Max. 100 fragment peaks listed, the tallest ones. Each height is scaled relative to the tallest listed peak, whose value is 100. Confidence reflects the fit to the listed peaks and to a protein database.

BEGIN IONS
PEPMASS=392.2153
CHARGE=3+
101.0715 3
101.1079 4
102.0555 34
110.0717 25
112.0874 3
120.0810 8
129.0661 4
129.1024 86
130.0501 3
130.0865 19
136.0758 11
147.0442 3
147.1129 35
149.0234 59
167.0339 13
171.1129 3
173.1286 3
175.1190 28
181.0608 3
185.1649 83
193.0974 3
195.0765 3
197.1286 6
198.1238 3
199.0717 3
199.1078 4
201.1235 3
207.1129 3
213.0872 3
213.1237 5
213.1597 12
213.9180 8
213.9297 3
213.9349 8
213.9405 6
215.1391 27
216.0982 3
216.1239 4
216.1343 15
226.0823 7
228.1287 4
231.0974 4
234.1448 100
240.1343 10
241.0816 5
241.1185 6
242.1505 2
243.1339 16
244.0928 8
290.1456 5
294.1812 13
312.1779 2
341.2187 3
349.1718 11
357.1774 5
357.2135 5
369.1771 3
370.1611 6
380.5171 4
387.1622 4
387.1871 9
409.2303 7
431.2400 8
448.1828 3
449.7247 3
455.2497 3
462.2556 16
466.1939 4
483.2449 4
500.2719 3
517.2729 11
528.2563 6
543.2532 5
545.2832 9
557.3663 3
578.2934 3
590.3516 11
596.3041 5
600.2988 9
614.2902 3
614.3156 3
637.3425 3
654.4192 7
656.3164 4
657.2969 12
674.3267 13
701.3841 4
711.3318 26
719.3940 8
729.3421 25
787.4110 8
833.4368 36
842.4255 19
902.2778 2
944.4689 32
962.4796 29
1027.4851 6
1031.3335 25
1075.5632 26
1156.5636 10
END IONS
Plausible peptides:
1. VIENEKLDSK, 99%
Modifications: none
Calculated mass: 1173.6241 Da
Intensity explained: 48%
Cleavages seen: 9 of 9
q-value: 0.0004
Protein match: OTU domain-containing protein 6B-like (LOC104234705, A0A1U7XI48)
Residues: 158-167
Precursor neutral mass: 1173.624 Da
Residues the ladder does not order: none
Peaks accounted for:
  101.1079 Imm-K
  102.0555 Imm-E
  129.1024 y1-H2O
  130.0865 y1-NH3
  147.1129 y1
  185.1649 a2
  213.1597 b2
  216.1343 y2-H2O
  234.1448 y2
  349.1718 y3
  357.1774 int(IEN)
  357.2135 int(KLD)
  462.2556 y4
  590.3516 y5
  701.3841 y6-H2O
  719.3940 y6
  833.4368 y7
  944.4689 y8-H2O
  962.4796 y8
  1075.5632 y9

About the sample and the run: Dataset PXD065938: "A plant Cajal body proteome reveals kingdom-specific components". This one is from Nicotiana benthamiana. Experimental condition: material: leaf; extract: streptavidin-enriched biotinylated proteins; treatment: biotin labelling; method: Q Exactive HF, top7; pooled peak list. The digest was prepared with trypsin. Processing: isotope clusters collapsed and converted to charge 1; other peaks left as measured.